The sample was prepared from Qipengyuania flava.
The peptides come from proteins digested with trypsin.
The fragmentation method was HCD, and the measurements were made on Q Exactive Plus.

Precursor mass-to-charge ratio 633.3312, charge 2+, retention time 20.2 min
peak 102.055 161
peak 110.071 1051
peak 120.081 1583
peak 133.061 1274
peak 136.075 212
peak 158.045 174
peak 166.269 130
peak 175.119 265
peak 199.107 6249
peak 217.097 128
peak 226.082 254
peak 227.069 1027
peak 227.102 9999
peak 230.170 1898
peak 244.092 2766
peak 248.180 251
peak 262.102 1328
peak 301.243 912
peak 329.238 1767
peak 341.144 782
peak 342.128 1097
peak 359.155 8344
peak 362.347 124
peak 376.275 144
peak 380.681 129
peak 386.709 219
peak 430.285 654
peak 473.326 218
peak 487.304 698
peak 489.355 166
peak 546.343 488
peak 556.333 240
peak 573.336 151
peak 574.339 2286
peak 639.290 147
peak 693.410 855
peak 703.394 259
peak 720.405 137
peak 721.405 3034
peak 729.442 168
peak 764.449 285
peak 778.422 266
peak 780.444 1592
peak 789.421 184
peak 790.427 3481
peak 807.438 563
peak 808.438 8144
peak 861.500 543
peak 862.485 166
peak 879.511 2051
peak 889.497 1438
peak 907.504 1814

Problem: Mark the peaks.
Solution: y1 133.061, y2 262.102, y3 359.155, b1 329.238, b2 430.285, b3 487.304, b4 574.339, b5 721.405, b6 808.438, b7 907.504, y2-H2O 244.092, y3-H2O 341.144, y3-NH3 342.128, b4-H2O 556.333, b5-H2O 703.394, b6-H2O 790.427, b7-H2O 889.497, a1 301.243, a4 546.343, a5 693.410, a6 780.444, a7 879.511, PE-CO internal 199.107, PE internal 227.102, E immonium 102.055, F immonium 120.081, intact tag 230.170

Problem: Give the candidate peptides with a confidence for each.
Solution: [TMT6plex]-VTGSFSVPEN
Conf.: high